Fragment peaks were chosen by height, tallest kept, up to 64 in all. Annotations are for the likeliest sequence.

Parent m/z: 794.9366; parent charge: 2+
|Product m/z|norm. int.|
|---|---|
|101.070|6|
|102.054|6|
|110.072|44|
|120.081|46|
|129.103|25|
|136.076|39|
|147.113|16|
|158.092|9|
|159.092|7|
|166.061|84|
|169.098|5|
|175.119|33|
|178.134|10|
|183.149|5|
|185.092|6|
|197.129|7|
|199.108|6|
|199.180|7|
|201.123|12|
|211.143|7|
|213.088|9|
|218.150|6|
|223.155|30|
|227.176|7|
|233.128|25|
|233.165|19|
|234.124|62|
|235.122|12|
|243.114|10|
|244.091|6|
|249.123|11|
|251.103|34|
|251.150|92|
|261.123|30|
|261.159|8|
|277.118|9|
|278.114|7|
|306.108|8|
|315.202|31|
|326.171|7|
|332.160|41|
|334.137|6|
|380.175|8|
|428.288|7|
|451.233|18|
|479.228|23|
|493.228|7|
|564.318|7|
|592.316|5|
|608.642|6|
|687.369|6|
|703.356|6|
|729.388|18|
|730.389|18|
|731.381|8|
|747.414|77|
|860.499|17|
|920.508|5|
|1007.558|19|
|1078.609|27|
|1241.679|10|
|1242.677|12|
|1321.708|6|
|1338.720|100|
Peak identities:
- y1 +R, 175.119
- y7, 747.414
- y8 +I, 860.499
- y9 +F, 1007.558
- y10 +A, 1078.609
- y12 +PY, 1338.720
- b2 +IH, 251.150
- y1-NH3, 158.092
- y7-NH3, 730.389
- y13-H2O^2, 729.388
- a2, 223.155
- int IP-CO, 183.149
- int IP, 211.143
- int PY-CO, 233.128
- int FI-CO, 233.165
- int PY, 261.123
- int FI, 261.159
- int PYA, 332.160
- int PYAF, 479.228
- int PYAFI, 592.316
- imm. H, 110.072
- imm. F, 120.081
- imm. Y, 136.076
Assignment: IHPYAFIPFSAGLR, probability 0.99
Elemental formula: C78H113N19O17; Backbone bonds with an ion: 6 of 13

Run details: Experimental condition: run type: standard. These are HCD spectra. Source: synthetic peptides.